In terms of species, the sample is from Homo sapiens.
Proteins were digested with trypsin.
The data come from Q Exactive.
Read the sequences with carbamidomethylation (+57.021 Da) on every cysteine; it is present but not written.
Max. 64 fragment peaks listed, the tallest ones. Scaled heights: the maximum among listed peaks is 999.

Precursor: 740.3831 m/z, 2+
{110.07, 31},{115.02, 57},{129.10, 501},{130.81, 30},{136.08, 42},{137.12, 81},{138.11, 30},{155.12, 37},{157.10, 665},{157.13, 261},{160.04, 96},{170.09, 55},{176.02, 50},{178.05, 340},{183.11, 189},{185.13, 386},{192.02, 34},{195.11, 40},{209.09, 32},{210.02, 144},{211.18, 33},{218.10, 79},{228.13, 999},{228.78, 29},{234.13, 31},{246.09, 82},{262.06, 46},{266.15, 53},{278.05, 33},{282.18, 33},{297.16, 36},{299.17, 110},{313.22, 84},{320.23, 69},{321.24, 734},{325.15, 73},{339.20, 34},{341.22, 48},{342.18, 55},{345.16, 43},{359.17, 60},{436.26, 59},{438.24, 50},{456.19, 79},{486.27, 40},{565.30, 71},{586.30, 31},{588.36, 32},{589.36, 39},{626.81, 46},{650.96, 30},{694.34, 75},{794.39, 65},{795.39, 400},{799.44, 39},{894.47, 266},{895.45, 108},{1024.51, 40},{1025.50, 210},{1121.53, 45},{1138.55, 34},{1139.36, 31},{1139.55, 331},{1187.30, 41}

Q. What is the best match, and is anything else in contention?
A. GVAINMVTEEDK(+8.01)R(+10.01) - 0.99

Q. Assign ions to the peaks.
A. a(2) 129.10, b(2) 157.10, y(1) 185.13, int. NM-CO 218.10, b(3) 228.13, int. NM 246.09, int. AIN 299.17, a(4) 313.22, y(2) 321.24, b(4) 341.22, int. NMV 345.16, int. INM 359.17, y(3) 436.26, b(5)-NH3 438.24, y(4) 565.30, b(6) 586.30, y(5) 694.34, y(6) 795.39, y(7) 894.47, y(8) 1025.50, y(9)-H2O 1121.53, y(9) 1139.55

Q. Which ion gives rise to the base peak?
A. mz=228.13; ion=b(3); description=the first 3 residues (GVA), charge 1+

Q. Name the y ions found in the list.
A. y1, y2, y3, y4, y5, y6, y7, y8 and y9.

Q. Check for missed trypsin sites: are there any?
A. None were missed.

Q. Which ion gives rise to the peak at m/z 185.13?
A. At m/z 185.13 the ion is y(1), which denotes the last residue (R), charge 1+.